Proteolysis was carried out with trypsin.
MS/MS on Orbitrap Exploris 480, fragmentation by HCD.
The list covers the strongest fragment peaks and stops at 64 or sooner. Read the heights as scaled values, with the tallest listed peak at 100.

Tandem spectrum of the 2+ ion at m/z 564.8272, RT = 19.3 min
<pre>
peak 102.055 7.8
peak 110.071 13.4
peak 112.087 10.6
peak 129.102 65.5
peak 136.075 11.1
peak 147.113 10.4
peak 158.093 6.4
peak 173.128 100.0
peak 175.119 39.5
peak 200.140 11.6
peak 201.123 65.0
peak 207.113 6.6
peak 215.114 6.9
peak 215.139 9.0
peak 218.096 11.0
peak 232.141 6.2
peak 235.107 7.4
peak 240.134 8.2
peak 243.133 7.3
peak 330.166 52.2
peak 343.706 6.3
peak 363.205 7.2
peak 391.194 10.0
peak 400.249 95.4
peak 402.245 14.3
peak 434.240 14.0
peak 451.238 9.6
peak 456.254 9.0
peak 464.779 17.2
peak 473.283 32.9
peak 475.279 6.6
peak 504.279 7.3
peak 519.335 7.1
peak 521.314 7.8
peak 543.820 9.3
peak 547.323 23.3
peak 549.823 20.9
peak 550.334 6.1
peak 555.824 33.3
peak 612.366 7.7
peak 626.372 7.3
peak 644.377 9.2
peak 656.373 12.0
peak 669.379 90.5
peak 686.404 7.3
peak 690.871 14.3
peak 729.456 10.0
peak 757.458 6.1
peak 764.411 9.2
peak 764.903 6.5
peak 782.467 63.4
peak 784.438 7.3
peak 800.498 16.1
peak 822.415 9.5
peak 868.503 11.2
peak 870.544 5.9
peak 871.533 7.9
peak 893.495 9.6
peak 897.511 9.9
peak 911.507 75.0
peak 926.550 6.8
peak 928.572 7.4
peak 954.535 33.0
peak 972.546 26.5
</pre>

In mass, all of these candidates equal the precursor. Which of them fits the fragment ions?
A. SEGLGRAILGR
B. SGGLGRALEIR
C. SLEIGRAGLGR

Answer: C

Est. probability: 0.99
Matched peaks:
102.055 → imm(E)
112.087 → imm(R-NH3)
158.093 → y1-NH3
173.128 → a2
175.119 → y1
201.123 → b2
215.114 → y2-NH3
215.139 → internal LE-CO
232.141 → y2
243.133 → internal LE
330.166 → b3
343.706 → y7++
400.249 → y8++
402.245 → y4
456.254 → y5-NH3
473.283 → y5
521.314 → y10++
555.824 → precursor-H2O++
656.373 → b6
669.379 → y7-NH3
686.404 → y7
782.467 → y8-NH3
784.438 → b8
897.511 → b9
911.507 → y9-NH3
954.535 → b10